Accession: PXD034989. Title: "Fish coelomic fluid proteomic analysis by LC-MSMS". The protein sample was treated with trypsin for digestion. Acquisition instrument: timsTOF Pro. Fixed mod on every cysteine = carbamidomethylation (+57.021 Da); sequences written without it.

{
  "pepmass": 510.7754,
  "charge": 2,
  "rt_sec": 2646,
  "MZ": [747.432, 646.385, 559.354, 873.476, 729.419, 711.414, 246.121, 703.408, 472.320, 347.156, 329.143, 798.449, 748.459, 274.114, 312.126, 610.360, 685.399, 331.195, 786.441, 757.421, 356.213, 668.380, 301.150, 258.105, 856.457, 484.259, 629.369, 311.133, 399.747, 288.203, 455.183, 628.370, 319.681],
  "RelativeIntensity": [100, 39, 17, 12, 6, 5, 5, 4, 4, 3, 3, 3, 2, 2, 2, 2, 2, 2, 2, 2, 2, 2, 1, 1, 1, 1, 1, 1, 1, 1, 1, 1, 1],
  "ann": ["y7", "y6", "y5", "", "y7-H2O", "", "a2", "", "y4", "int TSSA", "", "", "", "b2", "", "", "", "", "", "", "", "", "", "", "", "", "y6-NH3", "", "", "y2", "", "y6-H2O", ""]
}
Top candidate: SWTSSAILR
Probability correct: 99%
Molecular formula: C45H73N13O14; Calculated mass: 1019.5400 Da; Mass error: -3.7 ppm; Explained intensity: 77%; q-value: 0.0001; Order not shown by the fragments: S1-W2, A6-I7, L8-R9